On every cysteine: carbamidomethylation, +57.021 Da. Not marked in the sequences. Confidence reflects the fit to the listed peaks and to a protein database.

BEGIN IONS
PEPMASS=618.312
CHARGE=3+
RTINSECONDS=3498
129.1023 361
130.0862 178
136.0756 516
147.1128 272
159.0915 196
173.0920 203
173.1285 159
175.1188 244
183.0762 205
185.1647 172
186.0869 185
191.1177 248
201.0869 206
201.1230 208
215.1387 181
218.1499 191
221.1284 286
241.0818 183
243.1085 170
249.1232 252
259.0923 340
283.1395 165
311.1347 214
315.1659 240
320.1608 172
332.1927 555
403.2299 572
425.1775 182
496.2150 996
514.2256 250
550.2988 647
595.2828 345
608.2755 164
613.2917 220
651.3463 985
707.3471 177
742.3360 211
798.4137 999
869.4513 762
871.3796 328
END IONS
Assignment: EAGANAVEEIAFTFANAK
Reliability: 0.99
Elemental formula: C82H125N21O28 | Calculated monoisotopic mass: 1851.9003 Da | Matched intensity: 83% | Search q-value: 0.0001 | Protein match: Methylmalonyl-CoA mutase, N-domain/subunit (sbm, B5Y8Z8) | Protein positions: 238-255 | Neutral mass: 1851.914 Da
Fragment matches:
* 129.10 = y(1)-H2O
* 130.09 = y(1)-NH3
* 147.11 = y(1)
* 173.09 = a(2)
* 183.08 = b(2)-H2O
* 186.09 = AN internal
* 201.09 = b(2)
* 201.12 = y(2)-NH3
* 218.15 = y(2)
* 221.13 = FT-CO internal
* 241.08 = EE-H2O internal
* 243.11 = GAN internal
* 249.12 = FT internal
* 259.09 = EE internal
* 311.13 = b(4)-H2O
* 315.17 = y(3)-NH3
* 320.16 = AFT internal
* 332.19 = y(3)
* 403.23 = y(4)
* 425.18 = b(5)-H2O
* 496.22 = b(6)-H2O
* 514.23 = b(6)
* 550.30 = y(5)
* 595.28 = b(7)-H2O
* 613.29 = b(7)
* 651.35 = y(6)
* 742.34 = b(8)
* 798.41 = y(7)
* 869.45 = y(8)
* 871.38 = b(9)

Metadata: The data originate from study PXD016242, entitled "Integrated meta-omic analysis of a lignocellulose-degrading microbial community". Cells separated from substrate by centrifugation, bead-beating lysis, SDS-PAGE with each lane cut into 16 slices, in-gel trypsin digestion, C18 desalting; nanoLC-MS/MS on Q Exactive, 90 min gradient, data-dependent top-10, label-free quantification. Experimental condition: organism: SEM1b microbial consortium (Ruminiclostridium thermocellum, Coprothermobacter proteolyticus, Methanothermobacter thermautotrophicus and others); material: cells from culture; medium: spruce cellulose medium; time: 23 h. Protein cleavage by trypsin. MS2 spectra: HCD, acquired on Q Exactive.